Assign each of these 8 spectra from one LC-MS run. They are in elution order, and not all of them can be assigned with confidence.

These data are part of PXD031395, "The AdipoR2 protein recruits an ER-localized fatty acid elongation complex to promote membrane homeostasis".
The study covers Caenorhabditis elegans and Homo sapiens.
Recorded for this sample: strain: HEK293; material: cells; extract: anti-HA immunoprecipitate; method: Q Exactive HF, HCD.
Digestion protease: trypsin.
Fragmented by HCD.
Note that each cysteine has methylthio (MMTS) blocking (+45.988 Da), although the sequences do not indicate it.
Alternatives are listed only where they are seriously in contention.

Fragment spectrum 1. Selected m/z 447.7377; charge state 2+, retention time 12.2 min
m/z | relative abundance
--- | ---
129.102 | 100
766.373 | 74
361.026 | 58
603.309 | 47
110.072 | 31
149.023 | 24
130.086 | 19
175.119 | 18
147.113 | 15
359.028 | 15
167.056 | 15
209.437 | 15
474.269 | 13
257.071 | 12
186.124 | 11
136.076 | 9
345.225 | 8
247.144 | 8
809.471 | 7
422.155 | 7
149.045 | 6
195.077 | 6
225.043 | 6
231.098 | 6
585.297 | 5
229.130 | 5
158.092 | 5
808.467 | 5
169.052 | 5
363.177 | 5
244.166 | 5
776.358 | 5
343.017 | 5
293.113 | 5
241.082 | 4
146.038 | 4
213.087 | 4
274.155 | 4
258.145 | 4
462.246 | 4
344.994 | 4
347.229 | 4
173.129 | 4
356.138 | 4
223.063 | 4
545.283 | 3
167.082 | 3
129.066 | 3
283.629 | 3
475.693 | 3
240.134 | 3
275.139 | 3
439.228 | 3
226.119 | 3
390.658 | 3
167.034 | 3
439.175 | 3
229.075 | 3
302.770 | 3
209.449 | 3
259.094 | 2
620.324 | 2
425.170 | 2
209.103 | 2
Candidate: KYEEVAR
ID confidence: very likely
Could also be: none close
Observed mass: 893.461 Da
Explained peaks:
136.076  imm Y
158.092  y1-NH3
175.119  y1
229.130  y2-NH3
274.155  b2-H2O
275.139  b2-NH3
345.225  y3
422.155  int(YEE)
439.228  precursor-NH3 2+
474.269  y4
585.297  y5-H2O
603.309  y5
766.373  y6

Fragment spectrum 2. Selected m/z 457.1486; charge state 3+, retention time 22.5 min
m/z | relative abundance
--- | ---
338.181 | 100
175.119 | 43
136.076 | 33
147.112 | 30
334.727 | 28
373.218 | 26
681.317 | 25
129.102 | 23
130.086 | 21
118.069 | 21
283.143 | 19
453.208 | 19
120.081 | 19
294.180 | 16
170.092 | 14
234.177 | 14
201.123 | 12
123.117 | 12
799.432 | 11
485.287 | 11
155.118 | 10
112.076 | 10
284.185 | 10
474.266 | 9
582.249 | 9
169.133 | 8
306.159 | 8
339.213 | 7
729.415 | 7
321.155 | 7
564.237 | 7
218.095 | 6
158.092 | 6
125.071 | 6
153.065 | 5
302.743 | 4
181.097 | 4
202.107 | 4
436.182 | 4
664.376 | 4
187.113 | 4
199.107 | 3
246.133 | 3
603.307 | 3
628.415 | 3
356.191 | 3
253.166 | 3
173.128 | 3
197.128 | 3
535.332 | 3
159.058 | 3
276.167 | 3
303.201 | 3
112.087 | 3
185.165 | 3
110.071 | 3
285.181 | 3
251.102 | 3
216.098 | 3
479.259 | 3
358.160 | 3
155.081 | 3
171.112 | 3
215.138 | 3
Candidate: not identified
Observed mass: 1368.424 Da

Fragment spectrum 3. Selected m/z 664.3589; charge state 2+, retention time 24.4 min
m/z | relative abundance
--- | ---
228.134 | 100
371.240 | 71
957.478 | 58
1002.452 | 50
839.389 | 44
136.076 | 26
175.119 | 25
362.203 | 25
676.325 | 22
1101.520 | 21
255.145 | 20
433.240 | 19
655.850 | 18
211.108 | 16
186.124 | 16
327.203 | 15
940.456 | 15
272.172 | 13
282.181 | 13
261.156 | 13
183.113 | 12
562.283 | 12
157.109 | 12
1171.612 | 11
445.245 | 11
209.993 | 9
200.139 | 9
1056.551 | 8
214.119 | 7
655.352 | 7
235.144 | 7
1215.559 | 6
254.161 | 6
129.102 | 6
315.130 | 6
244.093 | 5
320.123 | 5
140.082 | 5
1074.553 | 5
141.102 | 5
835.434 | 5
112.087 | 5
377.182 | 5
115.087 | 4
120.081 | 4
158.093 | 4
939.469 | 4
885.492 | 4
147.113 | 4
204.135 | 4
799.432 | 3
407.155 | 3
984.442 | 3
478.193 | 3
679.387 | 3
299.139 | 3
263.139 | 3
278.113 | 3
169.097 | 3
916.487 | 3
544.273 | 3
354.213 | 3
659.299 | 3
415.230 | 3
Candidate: RPGPGTLYDVPR
ID confidence: near certain
Could also be: none close
Observed mass: 1326.703 Da
Explained peaks:
112.087  imm R-NH3
136.076  imm Y
157.109  y1-H2O
158.093  y1-NH3
175.119  y1
254.161  b2
255.145  y2-NH3
272.172  y2
354.213  y3-NH3
371.240  y3
655.352  precursor-H2O 2+
655.850  precursor-NH3 2+
679.387  b7
939.469  b9-H2O
940.456  b9-NH3
957.478  b9
1056.551  b10
1074.553  y10
1171.612  y11

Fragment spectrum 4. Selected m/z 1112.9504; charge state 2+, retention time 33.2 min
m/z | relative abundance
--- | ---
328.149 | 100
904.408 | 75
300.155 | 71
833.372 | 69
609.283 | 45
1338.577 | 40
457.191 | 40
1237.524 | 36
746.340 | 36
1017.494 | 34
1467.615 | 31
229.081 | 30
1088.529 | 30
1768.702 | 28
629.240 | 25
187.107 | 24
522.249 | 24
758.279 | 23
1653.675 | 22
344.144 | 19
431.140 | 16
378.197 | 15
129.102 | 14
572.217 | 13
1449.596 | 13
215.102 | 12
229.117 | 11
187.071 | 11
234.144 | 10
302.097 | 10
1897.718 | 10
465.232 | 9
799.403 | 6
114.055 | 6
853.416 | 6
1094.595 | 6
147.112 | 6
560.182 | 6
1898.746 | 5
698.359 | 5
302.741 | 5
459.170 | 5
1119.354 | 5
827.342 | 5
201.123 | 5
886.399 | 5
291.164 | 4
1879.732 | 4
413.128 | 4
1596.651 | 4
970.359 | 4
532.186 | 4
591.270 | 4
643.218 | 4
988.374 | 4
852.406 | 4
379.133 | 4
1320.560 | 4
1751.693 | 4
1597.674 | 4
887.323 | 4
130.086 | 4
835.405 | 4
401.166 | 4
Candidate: [Acetyl]-ADVEDGEETCALASHSGSSGSK
ID confidence: near certain
Could also be: none close
Observed mass: 2223.886 Da
Explained peaks:
114.055  b1
129.102  y1-H2O
130.086  y1-NH3
147.112  y1
187.071  int(GE)
187.107  int(DV-CO)
201.123  int(VE-CO)
215.102  int(DV)
229.081  b2
229.117  int(VE)
234.144  y2
291.164  y3
300.155  a3
302.097  int(EDG)
328.149  b3
344.144  int(DVE)
378.197  y4
401.166  int(VEDG)
431.140  int(EDGE)
457.191  b4
459.170  int(DVED)
465.232  y5
522.249  y6
572.217  b5
591.270  y7-H2O
609.283  y7
629.240  b6
746.340  y8
758.279  b7
827.342  y17 2+
833.372  y9
886.399  y10-H2O
887.323  b8
904.408  y10
970.359  b9-H2O
988.374  b9
1017.494  y11
1088.529  y12
1119.354  b10-H2O
1237.524  y13
1320.560  y14-H2O
1338.577  y14
1449.596  y15-H2O
1467.615  y15
1596.651  y16
1653.675  y17
1768.702  y18
1879.732  y19-H2O

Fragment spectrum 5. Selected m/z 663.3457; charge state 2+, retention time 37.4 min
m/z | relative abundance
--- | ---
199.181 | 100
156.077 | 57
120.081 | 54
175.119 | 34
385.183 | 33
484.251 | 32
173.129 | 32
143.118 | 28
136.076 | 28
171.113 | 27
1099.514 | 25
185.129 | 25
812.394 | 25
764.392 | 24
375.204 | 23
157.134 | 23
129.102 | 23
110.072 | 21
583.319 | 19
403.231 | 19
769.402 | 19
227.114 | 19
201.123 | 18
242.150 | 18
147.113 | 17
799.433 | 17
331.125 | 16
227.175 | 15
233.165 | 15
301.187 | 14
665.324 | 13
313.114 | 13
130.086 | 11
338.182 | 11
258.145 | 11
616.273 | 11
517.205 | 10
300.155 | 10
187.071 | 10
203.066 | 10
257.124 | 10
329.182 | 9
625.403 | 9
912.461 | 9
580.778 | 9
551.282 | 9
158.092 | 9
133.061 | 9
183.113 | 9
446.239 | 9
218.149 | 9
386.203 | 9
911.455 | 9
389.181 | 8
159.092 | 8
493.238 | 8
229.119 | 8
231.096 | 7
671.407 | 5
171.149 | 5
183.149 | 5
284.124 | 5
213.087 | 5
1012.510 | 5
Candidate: LAETVFNFQEK
ID confidence: very likely
Could also be: none close
Observed mass: 1324.677 Da
Explained peaks:
120.081  imm F
129.102  y1-H2O
130.086  y1-NH3
147.113  y1
157.134  a2
185.129  b2
258.145  y2-H2O
386.203  y3-H2O
551.282  y4
665.324  y5
812.394  y6
911.455  y7
912.461  y7 13C
1012.510  y8

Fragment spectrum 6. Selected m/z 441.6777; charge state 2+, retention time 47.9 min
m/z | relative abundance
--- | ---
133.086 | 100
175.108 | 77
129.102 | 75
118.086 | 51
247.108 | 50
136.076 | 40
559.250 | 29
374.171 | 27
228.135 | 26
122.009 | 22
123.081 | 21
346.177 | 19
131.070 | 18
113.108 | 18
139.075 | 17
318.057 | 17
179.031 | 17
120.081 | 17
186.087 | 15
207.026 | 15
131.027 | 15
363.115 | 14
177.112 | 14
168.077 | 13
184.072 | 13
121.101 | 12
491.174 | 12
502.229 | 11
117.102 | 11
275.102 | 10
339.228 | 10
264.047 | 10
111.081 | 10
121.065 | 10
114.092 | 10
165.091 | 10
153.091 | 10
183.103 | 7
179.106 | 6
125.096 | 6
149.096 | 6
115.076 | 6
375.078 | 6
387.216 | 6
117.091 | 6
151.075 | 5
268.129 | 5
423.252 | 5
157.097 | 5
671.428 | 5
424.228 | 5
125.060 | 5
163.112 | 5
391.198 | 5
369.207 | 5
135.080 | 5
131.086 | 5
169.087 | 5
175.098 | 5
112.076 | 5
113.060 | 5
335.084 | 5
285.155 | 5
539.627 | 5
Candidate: [Gln->pyro-Glu]-QYVQGCGV
ID confidence: near certain
Could also be: none close
Observed mass: 881.341 Da
Explained peaks:
118.086  y1
136.076  imm Y
157.097  y2-H2O
175.108  y2
247.108  a2
264.047  int(GCG)
275.102  b2
285.155  int(VQG)
335.084  int(QGC)
346.177  a3
363.115  y4-H2O
374.171  b3
391.198  int(YVQ)
502.229  b4
559.250  b5

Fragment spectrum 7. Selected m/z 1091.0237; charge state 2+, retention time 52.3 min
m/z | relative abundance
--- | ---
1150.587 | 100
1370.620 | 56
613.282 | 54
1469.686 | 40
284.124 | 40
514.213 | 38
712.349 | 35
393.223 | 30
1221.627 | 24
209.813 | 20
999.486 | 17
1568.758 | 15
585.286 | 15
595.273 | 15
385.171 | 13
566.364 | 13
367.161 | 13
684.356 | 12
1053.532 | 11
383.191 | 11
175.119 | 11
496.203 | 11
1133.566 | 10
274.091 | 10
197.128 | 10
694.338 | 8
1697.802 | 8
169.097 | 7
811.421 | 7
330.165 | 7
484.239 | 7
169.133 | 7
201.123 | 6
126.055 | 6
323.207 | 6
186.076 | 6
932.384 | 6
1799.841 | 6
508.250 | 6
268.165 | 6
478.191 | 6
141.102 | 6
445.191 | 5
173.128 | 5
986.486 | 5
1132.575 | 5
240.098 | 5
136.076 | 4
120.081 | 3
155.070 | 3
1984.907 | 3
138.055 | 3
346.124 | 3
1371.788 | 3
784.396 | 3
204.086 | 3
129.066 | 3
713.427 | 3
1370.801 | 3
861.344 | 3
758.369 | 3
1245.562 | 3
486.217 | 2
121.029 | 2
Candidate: VPADTEVVCAPPTAYIDFAR
ID confidence: near certain
Could also be: none close
Observed mass: 2180.033 Da
Explained peaks:
120.081  imm F
136.076  imm Y
141.102  int(PA-CO)
169.097  int(PA)
169.133  a2
175.119  y1
197.128  b2
268.165  b3
284.124  int(PAD)
330.165  int(TEV)
346.124  int(DTE)
383.191  b4
385.171  int(PADT)
393.223  y3
445.191  int(DTEV)
484.239  b5
508.250  y4
514.213  int(PADTE)
585.286  a6
595.273  b6-H2O
613.282  b6
684.356  a7
694.338  b7-H2O
712.349  b7
784.396  y6
811.421  b8
1053.532  y9
1132.575  y10-H2O
1133.566  y10-NH3
1150.587  y10
1221.627  y11
1370.620  y12
1469.686  y13
1568.758  y14
1697.802  y15
1984.907  y18

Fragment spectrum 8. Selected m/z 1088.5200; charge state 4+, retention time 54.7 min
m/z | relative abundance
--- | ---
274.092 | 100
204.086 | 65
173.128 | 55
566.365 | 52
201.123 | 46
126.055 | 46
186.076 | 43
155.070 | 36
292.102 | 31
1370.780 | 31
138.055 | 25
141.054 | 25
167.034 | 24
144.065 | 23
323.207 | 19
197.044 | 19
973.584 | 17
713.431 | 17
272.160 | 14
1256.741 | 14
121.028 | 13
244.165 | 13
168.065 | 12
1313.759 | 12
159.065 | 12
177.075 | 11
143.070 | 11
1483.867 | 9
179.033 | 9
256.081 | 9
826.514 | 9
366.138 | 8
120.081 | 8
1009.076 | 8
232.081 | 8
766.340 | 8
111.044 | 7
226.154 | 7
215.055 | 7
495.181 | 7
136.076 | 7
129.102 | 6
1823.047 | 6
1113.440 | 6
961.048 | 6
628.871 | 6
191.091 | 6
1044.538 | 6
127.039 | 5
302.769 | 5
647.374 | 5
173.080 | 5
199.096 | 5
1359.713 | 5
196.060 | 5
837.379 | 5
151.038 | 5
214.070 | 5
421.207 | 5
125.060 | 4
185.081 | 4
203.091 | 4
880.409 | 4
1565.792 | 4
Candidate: no confident match
Observed mass: 4350.051 Da